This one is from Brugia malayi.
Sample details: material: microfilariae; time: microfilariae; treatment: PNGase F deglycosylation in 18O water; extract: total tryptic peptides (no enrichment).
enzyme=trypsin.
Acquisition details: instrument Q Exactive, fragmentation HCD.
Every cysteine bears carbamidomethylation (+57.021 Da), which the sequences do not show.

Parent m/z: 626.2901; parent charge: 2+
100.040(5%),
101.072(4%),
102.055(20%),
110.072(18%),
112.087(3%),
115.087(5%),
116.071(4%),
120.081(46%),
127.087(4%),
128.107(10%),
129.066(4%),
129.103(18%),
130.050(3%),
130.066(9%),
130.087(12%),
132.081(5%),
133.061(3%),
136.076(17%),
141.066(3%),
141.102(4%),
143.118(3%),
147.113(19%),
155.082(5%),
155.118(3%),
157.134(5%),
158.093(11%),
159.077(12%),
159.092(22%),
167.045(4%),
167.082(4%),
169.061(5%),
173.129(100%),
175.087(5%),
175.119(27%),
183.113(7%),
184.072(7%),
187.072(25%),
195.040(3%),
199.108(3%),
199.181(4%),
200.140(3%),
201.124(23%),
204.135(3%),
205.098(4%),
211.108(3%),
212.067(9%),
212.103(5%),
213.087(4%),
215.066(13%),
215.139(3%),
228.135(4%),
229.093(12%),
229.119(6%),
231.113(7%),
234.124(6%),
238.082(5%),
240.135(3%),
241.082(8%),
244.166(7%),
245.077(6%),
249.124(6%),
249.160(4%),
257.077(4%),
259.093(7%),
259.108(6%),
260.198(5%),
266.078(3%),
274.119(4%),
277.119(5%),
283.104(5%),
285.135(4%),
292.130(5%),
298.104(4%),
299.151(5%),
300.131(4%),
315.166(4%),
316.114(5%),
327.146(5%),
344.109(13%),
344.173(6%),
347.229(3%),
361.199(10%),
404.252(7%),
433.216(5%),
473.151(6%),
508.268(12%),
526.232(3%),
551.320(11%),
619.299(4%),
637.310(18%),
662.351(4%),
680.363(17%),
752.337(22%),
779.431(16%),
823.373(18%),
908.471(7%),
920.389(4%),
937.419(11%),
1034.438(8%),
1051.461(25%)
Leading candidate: SINNADEFWR
Estimated probability: 99%
Alternatives: -
Mods: none; Elemental formula: C55H78N16O18; Calculated monoisotopic mass: 1250.5680 Da; Error: -1.9 ppm; Order not shown by the fragments: S1-I2
Assigned peaks:
* 102.055 = imm E
* 112.087 = imm R-NH3
* 120.081 = imm F
* 158.093 = y1-NH3
* 159.077 = int. AD-CO
* 159.092 = imm W
* 173.129 = a2
* 175.119 = y1
* 183.113 = b2-H2O
* 187.072 = int. AD
* 200.140 = int. IN-CO
* 201.124 = b2
* 228.135 = int. IN
* 229.093 = int. NN
* 245.077 = int. DE
* 249.124 = int. EF-CO
* 259.108 = int. EF-H2O
* 277.119 = int. EF
* 298.104 = int. ADE-H2O
* 300.131 = int. NNA
* 315.166 = b3
* 316.114 = int. ADE
* 344.173 = y2-NH3
* 361.199 = y2
* 508.268 = y3
* 526.232 = y8(2+)
* 619.299 = y4-H2O
* 637.310 = y4
* 752.337 = y5
* 823.373 = y6
* 920.389 = y7-NH3
* 937.419 = y7
* 1034.438 = y8-NH3
* 1051.461 = y8